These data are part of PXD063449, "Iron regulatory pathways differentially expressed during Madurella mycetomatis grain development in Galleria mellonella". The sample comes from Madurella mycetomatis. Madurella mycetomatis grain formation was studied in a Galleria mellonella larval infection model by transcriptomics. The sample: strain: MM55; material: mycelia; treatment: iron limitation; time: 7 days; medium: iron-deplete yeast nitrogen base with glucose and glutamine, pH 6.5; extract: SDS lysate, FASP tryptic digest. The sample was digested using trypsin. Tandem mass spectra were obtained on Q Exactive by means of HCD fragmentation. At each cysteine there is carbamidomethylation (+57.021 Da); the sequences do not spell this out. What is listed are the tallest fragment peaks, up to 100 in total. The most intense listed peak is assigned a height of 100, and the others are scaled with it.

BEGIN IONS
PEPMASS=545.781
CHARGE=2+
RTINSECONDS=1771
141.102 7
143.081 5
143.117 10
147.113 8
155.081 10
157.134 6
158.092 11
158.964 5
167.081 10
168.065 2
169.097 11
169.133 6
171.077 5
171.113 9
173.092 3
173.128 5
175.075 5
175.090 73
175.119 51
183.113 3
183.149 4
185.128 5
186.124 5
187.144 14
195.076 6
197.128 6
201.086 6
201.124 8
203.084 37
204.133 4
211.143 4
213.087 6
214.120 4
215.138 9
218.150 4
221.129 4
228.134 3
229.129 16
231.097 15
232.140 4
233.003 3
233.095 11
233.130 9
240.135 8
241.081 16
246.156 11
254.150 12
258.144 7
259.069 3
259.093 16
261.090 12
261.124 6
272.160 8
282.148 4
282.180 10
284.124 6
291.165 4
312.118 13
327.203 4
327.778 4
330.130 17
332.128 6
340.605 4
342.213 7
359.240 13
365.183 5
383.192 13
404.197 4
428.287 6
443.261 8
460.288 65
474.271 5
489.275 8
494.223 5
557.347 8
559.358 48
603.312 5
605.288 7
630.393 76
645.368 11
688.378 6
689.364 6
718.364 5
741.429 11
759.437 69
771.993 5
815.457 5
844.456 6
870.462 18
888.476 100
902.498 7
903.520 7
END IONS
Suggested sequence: AMEEAVTLAR, probability 0.99
Mods: none; Monoisotopic mass: 1089.5488 Da; Matched intensity: 72%; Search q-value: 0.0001; Organism: Madurella mycetomatis; Measured neutral mass: 1089.547 Da
Marked peaks: y8 888.476, y6 630.393, a2 175.090, y7 759.437, y4 460.288, y1 175.119, y5 559.358, b2 203.084, y8-18 870.462, int. EEA 330.130, y2-17 229.129, int. EE-18 241.081, int. EE 259.093, int. EE-28 231.097, int. TL-28 187.144, int. EEA-18 312.118, y3 359.240, int. ME 261.090, int. AVT-18 254.150, y2 246.156, y1-17 158.092, y7-18 741.429, int. ME-28 233.095, int. AV-28 143.117, int. TL 215.138, int. AV 171.113, int. VT 201.124, int. AVT 272.160, y4-17 443.261, y3-17 342.213, b3 332.128, int. EA 201.086, int. TL-18 197.128, int. LA-28 157.134, int. VT-28 173.128, int. LA 185.128, int. VT-18 183.113, int. EA-28 173.092